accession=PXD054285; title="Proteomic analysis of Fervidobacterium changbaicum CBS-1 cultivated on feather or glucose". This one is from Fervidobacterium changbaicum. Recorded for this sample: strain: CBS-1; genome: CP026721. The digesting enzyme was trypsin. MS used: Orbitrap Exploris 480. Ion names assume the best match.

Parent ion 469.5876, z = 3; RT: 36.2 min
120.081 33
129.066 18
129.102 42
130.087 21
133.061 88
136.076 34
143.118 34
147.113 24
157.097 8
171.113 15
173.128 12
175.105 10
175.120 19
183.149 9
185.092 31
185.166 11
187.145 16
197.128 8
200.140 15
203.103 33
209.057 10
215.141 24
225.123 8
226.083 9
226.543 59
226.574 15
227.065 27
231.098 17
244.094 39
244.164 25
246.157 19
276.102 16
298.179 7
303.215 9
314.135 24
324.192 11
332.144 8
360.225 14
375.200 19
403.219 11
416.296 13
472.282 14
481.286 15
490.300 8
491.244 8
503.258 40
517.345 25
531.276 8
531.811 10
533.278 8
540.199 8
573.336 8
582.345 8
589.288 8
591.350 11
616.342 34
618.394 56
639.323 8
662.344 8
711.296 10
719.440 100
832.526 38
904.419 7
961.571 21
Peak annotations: y6 = 719.44 | y5 = 618.39 | y1-H2O = 129.10 | b2 = 244.09 | y7 = 832.53 | b2-NH3 = 227.07 | y4 = 517.35 | y1 = 147.11 | int. TTE-H2O = 314.14 | y1-NH3 = 130.09 | y8 = 961.57 | y3-NH3 2+ = 200.14 | y8 2+ = 481.29 | y8-H2O 2+ = 472.28 | y6 2+ = 360.23 | y3 = 416.30 | y9 2+ = 531.81 | y2 = 303.22 | b2-H2O = 226.08 | int. TTE = 332.14 | y10 2+ = 582.35 | y10-H2O 2+ = 573.34
Best candidate: DQTTEITTTLRK
Posterior probability: 99%
Competing matches: none found
Share of listed intensity explained: 41%
Cleavages seen: 10 of 11
From protein: Ig-like domain (Group 3) (CBS1_04245, A0ABX5QRR5)
Species: Fervidobacterium changbaicum
Residues whose order the peaks leave open: D1-Q2